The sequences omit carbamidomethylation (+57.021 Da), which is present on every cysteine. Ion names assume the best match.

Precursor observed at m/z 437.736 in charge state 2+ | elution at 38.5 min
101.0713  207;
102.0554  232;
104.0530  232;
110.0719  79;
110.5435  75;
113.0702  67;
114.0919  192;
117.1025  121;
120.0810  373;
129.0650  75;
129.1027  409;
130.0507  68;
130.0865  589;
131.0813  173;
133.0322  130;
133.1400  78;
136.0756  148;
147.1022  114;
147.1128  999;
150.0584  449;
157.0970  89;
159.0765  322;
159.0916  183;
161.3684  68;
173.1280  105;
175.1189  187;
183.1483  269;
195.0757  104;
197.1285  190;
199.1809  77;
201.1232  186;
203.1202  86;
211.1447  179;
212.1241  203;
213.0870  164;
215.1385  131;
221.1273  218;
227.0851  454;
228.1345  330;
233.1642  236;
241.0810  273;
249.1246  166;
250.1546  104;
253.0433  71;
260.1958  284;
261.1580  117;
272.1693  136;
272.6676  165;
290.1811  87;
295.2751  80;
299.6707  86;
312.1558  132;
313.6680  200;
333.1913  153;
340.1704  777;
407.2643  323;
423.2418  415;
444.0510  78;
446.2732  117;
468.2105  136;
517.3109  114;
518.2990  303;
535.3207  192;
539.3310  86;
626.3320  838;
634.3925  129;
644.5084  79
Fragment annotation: 147.1128 -> y1 +K, 260.1958 -> y2 +I, 407.2643 -> y3 +F, 535.3207 -> y4 +Q, 634.3925 -> y5 +V, 241.0810 -> b2 +(-17.03)-QE, 468.2105 -> b4 +VQ, 129.1027 -> y1-H2O, 130.0865 -> y1-NH3, 517.3109 -> y4-H2O, 518.2990 -> y4-NH3, 213.0870 -> a2, 312.1558 -> a3, 101.0713 -> imm Q, 102.0554 -> imm E, 120.0810 -> imm F
ID: (-17.03)-QEVQFIK (99%)
PTMs: cyclisation to pyroglutamate on the N-terminus
Explained intensity: 34%
Cleavages seen: 5 of 6
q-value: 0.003

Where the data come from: Digested with trypsin. Precursors were fragmented using HCD; instrument: Q Exactive HF.